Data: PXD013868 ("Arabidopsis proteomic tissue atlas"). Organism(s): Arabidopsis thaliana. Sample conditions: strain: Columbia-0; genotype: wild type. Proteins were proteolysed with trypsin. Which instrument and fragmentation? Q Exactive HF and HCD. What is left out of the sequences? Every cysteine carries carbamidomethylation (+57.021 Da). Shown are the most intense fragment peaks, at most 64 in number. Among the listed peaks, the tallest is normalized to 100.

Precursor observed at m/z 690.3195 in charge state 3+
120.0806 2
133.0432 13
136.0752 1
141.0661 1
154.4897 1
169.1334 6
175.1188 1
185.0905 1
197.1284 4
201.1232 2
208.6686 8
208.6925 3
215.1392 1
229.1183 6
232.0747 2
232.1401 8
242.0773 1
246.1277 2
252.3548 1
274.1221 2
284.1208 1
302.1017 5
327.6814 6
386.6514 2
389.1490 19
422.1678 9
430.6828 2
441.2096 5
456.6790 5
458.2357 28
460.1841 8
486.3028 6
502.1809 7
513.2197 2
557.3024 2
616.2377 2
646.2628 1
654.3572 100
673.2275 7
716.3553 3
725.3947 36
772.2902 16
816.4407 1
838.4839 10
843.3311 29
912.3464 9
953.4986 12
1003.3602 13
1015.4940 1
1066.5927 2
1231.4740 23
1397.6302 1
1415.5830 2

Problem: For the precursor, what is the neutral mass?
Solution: Computed: 2067.937 Da. Method: (m/z − 1.00728) × 3.

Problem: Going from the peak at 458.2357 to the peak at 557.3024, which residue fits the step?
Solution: Gap of 99.0667 observed, consistent with residue mass 99.0684 for valine (V).

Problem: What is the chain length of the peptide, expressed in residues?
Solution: Length: 19 residues.

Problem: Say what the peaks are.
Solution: 654.3572 -> y6 | 725.3947 -> y7 | 843.3311 -> b8 | 458.2357 -> y4 | 1231.4740 -> b11 | 389.1490 -> int(CLD) | 772.2902 -> b7 | 133.0432 -> immonium C(cam) | 1003.3602 -> b9 | 953.4986 -> y9 | 838.4839 -> y8 | 422.1678 -> b8++ | 232.1401 -> y2 | 460.1841 -> int(ACLD) | 673.2275 -> b6 | 502.1809 -> b9++ | 327.6814 -> y6++ | 229.1183 -> int(LD) | 169.1334 -> int(PV-CO) | 441.2096 -> y4-NH3 | 197.1284 -> int(PV) | 1066.5927 -> y10 | 616.2377 -> b11++ | 232.0747 -> int(AC) | 246.1277 -> int(CL-CO) | 201.1232 -> int(LD-CO) | 274.1221 -> int(CL) | 557.3024 -> y5 | 386.6514 -> b7++ | 1415.5830 -> b13 | 175.1188 -> y1

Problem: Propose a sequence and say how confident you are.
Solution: HEM(ox)SGDVACLDIAPVPEGR
Probability correct: 99%
Other candidates: -

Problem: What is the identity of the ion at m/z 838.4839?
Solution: That peak, m/z 838.4839, is y8: the last 8 residues (IAPVPEGR), charge 1+.